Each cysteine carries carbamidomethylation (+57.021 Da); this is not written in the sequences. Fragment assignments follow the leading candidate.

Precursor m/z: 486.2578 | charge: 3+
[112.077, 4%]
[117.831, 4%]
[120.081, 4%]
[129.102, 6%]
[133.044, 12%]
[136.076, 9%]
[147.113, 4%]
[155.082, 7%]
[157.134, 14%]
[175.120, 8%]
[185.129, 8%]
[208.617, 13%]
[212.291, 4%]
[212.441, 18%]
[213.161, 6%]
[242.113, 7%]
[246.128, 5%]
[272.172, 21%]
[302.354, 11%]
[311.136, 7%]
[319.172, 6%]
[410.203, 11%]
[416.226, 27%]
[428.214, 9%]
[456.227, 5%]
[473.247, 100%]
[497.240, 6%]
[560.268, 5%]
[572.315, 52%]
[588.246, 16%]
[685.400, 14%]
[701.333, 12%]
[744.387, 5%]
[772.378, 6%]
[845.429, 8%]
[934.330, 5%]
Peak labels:
ion	m/z
y1	175.120
y3	319.172
y4	416.226
y4(2+)	208.617
y5	473.247
y6	572.315
y7	685.400
y8	845.429
b2	185.129
b8	772.378
y5-NH3	456.227
a2	157.134
internal-PG	155.082
internal-IV	213.161
internal-PGS	242.113
internal-PGSSV	428.214
internal-PGSSVC	588.246
imm C(cam)	133.044
First choice: IAPGSSVCIVGPSGR
P(correct): 99%
Mods: only the fixed ones
Calculated mass: 1455.7504 Da
Bond coverage: 8 of 14
Order not shown by the fragments: I1-A2, P3-V7, S13-G14

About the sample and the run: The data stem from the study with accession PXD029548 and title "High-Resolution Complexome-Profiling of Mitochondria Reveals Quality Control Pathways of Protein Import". The sample under study is from Saccharomyces cerevisiae. The protease here was trypsin. MS instrument: Orbitrap Exploris 480.